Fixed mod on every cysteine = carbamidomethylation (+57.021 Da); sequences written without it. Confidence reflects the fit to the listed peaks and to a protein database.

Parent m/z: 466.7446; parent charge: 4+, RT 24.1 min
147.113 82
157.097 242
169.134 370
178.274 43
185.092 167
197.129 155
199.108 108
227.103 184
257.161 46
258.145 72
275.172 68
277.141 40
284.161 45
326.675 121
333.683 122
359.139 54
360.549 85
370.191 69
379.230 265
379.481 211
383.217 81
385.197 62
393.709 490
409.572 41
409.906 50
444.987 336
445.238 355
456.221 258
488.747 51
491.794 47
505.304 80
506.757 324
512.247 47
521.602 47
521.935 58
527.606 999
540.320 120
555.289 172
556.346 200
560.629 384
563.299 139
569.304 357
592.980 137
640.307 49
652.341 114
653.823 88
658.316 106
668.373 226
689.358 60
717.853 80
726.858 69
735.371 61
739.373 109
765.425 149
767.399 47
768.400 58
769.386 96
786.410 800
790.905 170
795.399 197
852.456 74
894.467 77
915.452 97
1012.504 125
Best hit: SPVPRSDIPEPEREQK, probability 99%
Calculated monoisotopic mass: 1862.9486 Da; Explained intensity: 73%; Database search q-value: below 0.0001; Source protein: THO complex subunit 2 (THOC2, Q8NI27); Protein's organism: Homo sapiens; Neutral mass: 1862.949 Da; Order taken from the database: P4-D7, E12-E14
Assigned peaks: y1 = 147.113; a2 = 157.097; internal-PV-CO = 169.134; b2 = 185.092; internal-PV = 197.129; internal-PE-CO = 199.108; internal-PE = 227.103; y2-H2O = 257.161; y2-NH3 = 258.145; y2 = 275.172; b3 = 284.161; b7²⁺ = 370.191; y6-NH3²⁺ = 385.197; y6²⁺ = 393.709; y15⁴⁺ = 444.987; y15⁴⁺ iso1 = 445.238; internal-PRSD = 456.221; y8²⁺ = 506.757; internal-EPER = 512.247; y13³⁺ = 527.606; y14³⁺ = 560.629; y9²⁺ = 563.299; internal-PRSDI = 569.304; y15³⁺ = 592.980; internal-PEREQ = 640.307; internal-PVPRSD = 652.341; y5 = 689.358; b7 = 739.373; y6-H2O = 768.400; y6-NH3 = 769.386; y6 = 786.410; y13²⁺ = 790.905; b14²⁺ = 795.399; b8 = 852.456; y7 = 915.452; y8 = 1012.504

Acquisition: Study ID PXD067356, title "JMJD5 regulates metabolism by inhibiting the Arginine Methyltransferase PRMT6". Organisms in this study: Homo sapiens and Mus musculus. The study asks how the dioxygenase JMJD5 acts on its targets and identifies arginine hydroxylation of ISY1, which then inhibits PRMT6. These runs analyse ISY1 in the presence of wild-type or catalytically dead JMJD5, in triplicate, presumably to detect the JMJD5-dependent hydroxylation. Conditions of this sample: genotype: JMJD5 wild type. The sample was digested using trypsin. For these measurements the instrument was Orbitrap Fusion Lumos and fragmentation was done by HCD.